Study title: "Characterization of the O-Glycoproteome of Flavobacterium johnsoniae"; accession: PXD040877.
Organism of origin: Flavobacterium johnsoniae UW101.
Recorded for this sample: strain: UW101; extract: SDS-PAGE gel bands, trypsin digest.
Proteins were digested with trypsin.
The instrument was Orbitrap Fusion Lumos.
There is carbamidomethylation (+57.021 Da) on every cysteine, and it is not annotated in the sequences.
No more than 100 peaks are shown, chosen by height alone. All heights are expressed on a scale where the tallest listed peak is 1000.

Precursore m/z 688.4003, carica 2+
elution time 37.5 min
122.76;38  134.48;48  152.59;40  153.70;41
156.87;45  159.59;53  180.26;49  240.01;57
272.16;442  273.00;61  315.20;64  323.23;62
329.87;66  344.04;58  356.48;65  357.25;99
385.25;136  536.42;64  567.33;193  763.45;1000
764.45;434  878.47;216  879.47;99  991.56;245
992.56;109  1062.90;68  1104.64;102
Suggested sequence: TGIIIDPVPTPPR (near certain, 99%)
Elemental formula: C63H106N16O18 | Theoretical neutral mass: 1374.7871 Da | Error: -0.8 ppm | Matched intensity: 78% | Protein match: SprB (sprB, A1E5U5) | Location: 603-615 | Neutral mass: 1374.786 Da | Residues whose order the peaks leave open: T1-I3, P7-V8, P9-P11, P12-R13
Explained peaks: 763.45 = y7; 272.16 = b3; 764.45 = y7 iso1; 991.56 = y9; 878.47 = y8; 567.33 = y5; 385.25 = b4; 992.56 = y9 iso1; 1104.64 = b11; 879.47 = y8 iso1; 357.25 = a4